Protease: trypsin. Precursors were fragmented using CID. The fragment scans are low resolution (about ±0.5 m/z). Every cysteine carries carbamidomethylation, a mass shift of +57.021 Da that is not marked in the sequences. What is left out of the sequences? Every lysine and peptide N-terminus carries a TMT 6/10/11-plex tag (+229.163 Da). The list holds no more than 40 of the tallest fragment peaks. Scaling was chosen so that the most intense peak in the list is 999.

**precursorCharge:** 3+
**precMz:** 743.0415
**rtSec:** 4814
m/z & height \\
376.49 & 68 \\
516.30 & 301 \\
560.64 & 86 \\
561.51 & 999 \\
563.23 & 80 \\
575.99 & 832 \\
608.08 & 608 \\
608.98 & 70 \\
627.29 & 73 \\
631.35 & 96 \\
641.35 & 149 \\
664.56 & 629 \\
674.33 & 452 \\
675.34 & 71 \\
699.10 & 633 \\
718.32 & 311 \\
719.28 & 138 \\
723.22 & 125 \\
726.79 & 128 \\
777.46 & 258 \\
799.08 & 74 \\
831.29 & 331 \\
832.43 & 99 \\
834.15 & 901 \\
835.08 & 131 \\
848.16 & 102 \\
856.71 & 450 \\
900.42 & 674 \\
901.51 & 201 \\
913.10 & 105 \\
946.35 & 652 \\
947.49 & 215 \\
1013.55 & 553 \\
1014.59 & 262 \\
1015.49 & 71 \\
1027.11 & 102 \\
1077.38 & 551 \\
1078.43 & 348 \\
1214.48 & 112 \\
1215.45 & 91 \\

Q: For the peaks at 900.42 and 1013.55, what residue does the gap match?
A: With a residue mass of 113.08, leucine or isoleucine (L/I) matches the gap of 113.13.

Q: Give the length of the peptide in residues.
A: Residues: 17.

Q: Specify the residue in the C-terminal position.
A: Arginine (R)

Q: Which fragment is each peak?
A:
516.30: y4+
631.35: y5+
718.32: y6+
831.29: y7+
946.35: y8+
1077.38: y9+
1214.48: y10+
608.08: y10++
664.56: y11++
777.46: y13++
834.15: y14++
674.33: b4+
900.42: b6+
1013.55: b7+
575.99: b8++
641.35: b9++
699.10: b10++
799.08: b12++
856.71: b13++
913.10: b14++
1027.11: b16++
675.34: b4+ isotope
719.28: y6+ isotope
832.43: y7+ isotope
901.51: b6+ isotope
947.49: y8+ isotope
1014.59: b7+ isotope
1078.43: y9+ isotope
1215.45: y10+ isotope

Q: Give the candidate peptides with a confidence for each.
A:
- TDDIPELHMDLSDIVER | high

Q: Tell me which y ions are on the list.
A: y4, y5, y6, y7, y8, y9, y10, y11, y13 and y14.

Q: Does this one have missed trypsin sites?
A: No site was missed.